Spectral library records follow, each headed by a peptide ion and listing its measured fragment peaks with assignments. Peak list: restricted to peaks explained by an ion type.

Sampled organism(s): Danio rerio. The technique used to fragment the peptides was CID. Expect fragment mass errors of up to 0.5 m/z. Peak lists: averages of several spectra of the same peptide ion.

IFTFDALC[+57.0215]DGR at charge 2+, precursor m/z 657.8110
347.2  12 y3
507.4  27 y4
620.4  24 y5
621.6  11 y5 M+1
624.4  19 b5
648.8  100 parent-H2O++
691.4  27 y6
695.4  15 b6
806.4  26 y7
807.4  17 y7 M+1
953.6  21 y8
1054.6  36 y9
1055.4  12 y9 M+1
Match confidence: 0.99

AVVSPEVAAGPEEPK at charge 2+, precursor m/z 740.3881
555.0  25 a6
562.2  46 y11++
599.2  56 y5
656.2  100 y6
682.4  38 b7
727.2  41 y7
798.2  37 y8
897.2  26 y9
1123.6  30 y11
1236.6  42 b13
Match confidence: 0.99